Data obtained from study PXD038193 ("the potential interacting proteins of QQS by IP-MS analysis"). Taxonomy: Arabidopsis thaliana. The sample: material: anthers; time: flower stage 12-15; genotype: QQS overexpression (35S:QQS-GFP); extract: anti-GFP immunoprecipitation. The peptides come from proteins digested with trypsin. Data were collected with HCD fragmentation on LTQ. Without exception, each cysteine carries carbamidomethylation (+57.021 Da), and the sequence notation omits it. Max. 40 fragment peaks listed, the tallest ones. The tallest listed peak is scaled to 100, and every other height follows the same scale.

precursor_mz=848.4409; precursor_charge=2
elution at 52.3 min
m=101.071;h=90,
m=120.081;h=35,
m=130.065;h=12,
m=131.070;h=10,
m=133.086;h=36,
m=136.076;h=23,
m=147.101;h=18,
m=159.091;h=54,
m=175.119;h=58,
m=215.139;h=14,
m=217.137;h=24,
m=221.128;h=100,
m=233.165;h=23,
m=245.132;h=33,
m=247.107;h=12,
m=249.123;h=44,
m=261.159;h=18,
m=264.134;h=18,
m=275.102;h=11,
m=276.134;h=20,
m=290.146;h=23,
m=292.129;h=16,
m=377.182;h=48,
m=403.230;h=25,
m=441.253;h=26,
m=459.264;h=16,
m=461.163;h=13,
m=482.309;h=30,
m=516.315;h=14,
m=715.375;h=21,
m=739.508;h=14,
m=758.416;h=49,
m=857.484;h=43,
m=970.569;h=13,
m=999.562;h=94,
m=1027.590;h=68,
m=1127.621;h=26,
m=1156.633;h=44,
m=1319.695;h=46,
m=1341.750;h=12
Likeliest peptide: TFQYEGLVNQIIDR
Reliability: confident
Alternatives: none
PTMs: none; Molecular formula: C76H118N20O24; Precursor mass error: +2.6 ppm; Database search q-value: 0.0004; Protein match: Small ribosomal subunit protein uS4c (rps4, P56799); Taxon: Arabidopsis thaliana; Peptide ends: one end was not made by the enzyme; Order not fixed by the main ion series: T1-F2, N9-Q10
Assignments: a2 (221.13); imm Q (101.07); y9 (1027.59); y1 (175.12); y6 (758.42); b3 (377.18); y11 (1319.70); y10 (1156.63); b2 (249.12); y7 (857.48); imm F (120.08); y3 (403.23); y2 (290.15); imm Y (136.08); y12-H2O++ (715.38); int(FQ) (276.13); int(QY-CO) (264.13); int(QY) (292.13); y4 (516.32); y8 (970.57)